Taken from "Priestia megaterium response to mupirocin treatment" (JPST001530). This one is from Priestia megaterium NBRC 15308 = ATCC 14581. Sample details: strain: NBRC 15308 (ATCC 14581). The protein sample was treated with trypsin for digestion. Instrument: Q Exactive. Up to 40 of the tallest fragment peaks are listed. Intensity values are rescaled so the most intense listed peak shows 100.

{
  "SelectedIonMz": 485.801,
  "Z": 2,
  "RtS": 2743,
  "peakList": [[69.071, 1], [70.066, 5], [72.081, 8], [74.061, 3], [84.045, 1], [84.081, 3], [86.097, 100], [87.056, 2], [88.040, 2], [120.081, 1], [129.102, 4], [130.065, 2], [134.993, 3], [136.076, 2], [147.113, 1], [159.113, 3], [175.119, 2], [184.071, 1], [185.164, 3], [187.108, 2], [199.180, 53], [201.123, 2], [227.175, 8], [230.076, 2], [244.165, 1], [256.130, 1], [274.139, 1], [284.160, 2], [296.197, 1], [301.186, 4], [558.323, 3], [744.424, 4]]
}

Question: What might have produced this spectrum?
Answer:
#1 LISVSGIGPK, 99%

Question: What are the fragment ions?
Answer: 147.113 = y1+ | 244.165 = y2+ | 301.186 = y3+ | 558.323 = y6+ | 744.424 = y8+ | 227.175 = b2+ | 129.102 = y1-H2O+ | 284.160 = y3-NH3+ | 296.197 = b3-H2O+ | 199.180 = a2+ | 159.113 = SV-CO internal | 187.108 = SV internal | 201.123 = IS internal | 256.130 = SVS-H2O internal | 274.139 = SVS internal | 70.066 = imm. P | 72.081 = imm. V | 84.081 = imm. K-NH3 | 86.097 = imm. L/I